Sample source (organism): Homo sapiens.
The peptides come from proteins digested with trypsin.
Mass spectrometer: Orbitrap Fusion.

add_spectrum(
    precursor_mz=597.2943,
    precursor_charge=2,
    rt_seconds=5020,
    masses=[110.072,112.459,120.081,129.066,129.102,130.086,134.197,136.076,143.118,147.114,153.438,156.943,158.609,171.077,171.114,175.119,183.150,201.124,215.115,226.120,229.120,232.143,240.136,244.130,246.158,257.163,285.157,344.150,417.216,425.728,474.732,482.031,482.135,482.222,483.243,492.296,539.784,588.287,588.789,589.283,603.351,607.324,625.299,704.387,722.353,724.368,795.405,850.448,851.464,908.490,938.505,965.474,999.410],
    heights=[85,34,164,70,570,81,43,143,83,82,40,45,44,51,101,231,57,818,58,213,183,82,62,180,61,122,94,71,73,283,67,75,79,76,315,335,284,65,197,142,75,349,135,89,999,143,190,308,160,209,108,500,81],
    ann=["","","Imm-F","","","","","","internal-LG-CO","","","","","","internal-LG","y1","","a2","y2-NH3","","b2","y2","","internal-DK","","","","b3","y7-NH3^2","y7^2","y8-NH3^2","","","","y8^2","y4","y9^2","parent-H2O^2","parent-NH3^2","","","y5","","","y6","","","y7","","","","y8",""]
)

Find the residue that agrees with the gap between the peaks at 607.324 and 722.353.
The gap is 115.029, which matches aspartate (D), residue mass 115.027.

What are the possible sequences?
#1 DLDKDDFLGR 0.99

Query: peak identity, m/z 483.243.
The peak at m/z 483.243 is the ion y8^2, which here means the last 8 residues (DKDDFLGR), charge 2+.

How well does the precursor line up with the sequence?
Theoretical m/z 597.2935; mass error +1.4 ppm.

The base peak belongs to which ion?
mz=722.353; ion=y6; description=the last 6 residues (DDFLGR), charge 1+